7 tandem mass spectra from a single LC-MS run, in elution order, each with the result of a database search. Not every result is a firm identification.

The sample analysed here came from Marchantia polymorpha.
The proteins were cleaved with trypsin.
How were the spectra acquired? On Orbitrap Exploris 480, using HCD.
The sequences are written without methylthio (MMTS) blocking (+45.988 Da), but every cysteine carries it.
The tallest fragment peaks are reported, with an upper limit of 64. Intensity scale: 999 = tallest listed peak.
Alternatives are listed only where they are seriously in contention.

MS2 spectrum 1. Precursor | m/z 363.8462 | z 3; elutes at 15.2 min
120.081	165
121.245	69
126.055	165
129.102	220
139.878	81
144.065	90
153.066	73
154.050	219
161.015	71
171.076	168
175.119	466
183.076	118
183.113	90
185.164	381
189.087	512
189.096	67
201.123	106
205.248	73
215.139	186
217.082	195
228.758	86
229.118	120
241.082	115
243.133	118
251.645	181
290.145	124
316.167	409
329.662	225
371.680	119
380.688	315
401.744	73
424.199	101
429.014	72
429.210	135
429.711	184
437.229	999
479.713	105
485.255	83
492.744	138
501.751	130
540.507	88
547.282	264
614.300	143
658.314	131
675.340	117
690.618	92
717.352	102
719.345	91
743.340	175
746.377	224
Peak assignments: y1 (175.12), y4(2+) (251.65), y5(2+) (316.17), y6(2+) (380.69), y7(2+) (437.23), y8(2+) (501.75), b2 (217.08), y4-NH3 (485.26), y4-NH3(2+) (243.13), y5-NH3 (614.30), y6-NH3 (743.34), y6-H2O(2+) (371.68), y8-H2O(2+) (492.74), a2 (189.09)
Shortlist:
1. SELEEGNRR: almost certain
PTMs: none; Calculated monoisotopic mass: 1088.5210 Da

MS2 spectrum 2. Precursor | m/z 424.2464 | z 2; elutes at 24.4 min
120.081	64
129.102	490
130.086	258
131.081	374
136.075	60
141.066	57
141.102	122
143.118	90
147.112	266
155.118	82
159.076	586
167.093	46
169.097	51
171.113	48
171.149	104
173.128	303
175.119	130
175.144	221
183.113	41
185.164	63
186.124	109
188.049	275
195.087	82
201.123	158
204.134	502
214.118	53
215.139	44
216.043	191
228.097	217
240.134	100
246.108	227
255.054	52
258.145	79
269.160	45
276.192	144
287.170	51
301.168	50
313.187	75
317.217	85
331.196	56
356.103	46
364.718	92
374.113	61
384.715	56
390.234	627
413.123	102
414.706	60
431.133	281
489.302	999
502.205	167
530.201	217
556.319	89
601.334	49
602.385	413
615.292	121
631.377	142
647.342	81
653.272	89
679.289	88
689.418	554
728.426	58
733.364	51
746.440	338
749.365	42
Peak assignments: no ion series assigned
Shortlist: no peptide assigned

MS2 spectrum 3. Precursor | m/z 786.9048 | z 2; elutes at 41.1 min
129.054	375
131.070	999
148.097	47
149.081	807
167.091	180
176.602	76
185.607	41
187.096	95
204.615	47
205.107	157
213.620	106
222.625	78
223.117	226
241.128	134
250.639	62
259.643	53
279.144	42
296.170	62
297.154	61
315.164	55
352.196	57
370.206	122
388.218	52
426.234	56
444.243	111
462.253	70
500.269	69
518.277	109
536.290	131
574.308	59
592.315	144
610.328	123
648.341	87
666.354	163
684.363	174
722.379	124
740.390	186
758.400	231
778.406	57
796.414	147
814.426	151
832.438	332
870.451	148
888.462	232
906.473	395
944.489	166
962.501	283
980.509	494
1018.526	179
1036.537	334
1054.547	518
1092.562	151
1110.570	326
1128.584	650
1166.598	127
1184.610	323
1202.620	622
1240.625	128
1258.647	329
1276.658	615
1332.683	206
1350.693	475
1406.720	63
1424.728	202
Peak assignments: no ion series assigned
Shortlist: unknown

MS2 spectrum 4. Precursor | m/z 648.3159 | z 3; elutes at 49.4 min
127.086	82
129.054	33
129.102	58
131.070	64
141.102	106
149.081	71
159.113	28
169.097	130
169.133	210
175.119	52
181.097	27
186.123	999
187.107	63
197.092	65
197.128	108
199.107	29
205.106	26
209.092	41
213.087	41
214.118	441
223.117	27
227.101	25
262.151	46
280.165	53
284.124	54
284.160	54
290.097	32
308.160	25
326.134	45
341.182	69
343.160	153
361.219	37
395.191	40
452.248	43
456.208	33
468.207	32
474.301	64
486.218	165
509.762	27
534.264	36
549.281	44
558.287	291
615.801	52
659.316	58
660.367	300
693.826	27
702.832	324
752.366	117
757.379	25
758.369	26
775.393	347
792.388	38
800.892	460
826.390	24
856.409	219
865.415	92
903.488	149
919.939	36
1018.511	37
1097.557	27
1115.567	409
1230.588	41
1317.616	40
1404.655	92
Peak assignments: no ion series assigned
Shortlist: unassigned

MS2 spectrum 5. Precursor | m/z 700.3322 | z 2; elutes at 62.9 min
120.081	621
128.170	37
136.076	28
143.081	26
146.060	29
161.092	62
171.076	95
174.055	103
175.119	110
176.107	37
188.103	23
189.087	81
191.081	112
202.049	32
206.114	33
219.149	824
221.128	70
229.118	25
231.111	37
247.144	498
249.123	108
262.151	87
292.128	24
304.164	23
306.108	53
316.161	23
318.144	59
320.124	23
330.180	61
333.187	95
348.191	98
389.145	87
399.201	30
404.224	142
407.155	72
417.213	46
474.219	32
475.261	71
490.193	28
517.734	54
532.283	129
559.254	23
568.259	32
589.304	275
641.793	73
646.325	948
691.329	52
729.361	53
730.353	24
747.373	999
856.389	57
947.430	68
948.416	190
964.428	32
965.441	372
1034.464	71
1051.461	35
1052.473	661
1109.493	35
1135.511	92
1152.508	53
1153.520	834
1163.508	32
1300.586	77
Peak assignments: no ion series assigned
Shortlist: unknown

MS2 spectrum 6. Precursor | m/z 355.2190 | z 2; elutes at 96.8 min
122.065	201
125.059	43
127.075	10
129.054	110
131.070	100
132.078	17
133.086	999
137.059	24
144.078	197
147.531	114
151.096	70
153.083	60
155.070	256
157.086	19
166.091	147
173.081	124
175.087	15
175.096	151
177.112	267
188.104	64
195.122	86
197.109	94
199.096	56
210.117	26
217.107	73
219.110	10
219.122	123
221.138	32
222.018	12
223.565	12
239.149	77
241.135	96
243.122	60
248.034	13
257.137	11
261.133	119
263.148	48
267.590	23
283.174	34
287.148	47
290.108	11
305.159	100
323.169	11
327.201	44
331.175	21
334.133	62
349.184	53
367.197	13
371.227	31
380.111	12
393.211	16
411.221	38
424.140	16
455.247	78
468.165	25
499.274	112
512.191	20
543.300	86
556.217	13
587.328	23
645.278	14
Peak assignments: no ion series assigned
Shortlist: no peptide assigned

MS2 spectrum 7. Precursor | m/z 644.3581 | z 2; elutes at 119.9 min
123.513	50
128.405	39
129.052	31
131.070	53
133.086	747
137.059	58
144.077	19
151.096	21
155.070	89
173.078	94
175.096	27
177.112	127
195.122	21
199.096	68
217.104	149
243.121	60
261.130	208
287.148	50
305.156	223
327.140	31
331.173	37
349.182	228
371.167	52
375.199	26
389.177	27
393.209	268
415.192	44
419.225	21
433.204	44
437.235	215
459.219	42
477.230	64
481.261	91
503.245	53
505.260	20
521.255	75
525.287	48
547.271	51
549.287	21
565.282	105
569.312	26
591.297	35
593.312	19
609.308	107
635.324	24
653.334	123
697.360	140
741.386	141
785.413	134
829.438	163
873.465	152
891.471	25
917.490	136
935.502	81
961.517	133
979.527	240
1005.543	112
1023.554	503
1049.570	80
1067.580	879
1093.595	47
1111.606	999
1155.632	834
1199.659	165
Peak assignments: no ion series assigned
Shortlist: not identified